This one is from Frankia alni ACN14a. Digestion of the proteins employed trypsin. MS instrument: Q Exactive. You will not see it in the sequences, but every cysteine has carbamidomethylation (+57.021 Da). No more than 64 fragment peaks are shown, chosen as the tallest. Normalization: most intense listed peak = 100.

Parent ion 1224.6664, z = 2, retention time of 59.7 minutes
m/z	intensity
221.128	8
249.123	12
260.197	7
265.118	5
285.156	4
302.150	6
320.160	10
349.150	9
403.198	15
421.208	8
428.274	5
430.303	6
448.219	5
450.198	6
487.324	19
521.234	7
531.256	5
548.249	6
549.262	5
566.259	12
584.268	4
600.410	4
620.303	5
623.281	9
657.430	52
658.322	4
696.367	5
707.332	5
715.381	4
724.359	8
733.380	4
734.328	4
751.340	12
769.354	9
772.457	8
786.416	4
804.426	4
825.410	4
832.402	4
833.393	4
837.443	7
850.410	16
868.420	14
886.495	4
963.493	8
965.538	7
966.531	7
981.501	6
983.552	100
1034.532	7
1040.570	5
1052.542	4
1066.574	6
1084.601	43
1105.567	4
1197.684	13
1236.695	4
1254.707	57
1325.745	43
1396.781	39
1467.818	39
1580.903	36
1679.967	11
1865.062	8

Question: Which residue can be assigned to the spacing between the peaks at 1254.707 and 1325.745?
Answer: Gap: 71.038 | Match: alanine (A) | Residue mass: 71.037

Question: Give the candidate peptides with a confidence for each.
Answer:
1. TFATYGQVLAAAGLTPNDGLGGILK 0.99

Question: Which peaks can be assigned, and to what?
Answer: y2 +LK at 260.197; y4 +GI at 430.303; y5 +G at 487.324; y6 +L at 600.410; y7 +G at 657.430; y8 +D at 772.457; y9 +N at 886.495; y10 +P at 983.552; y11 +T at 1084.601; y12 +L at 1197.684; y13 +G at 1254.707; y14 +A at 1325.745; y15 +A at 1396.781; y16 +A at 1467.818; y17 +L at 1580.903; y18 +V at 1679.967; y20 +GQ at 1865.062; b2 +TF at 249.123; b3 +A at 320.160; b4 +T at 421.208; b5 +Y at 584.268; b7 +GQ at 769.354; b8 +V at 868.420; b9 +L at 981.501; b10 +A at 1052.542; y10-H2O at 965.538; y10-NH3 at 966.531; y13-H2O at 1236.695; b3-H2O at 302.150; b4-H2O at 403.198; b5-H2O at 566.259; b6-H2O at 623.281; b7-H2O at 751.340; b8-H2O at 850.410; b9-H2O at 963.493; b10-H2O at 1034.532; b11-H2O at 1105.567; a2 at 221.128; internal TY at 265.118; internal GQV at 285.156; internal YGQ at 349.150; internal YGQV at 448.219; internal TYGQ at 450.198

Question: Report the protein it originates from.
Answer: Isocitrate dehydrogenase [NADP] (icd, Q0RKL6), residues 278 to 302.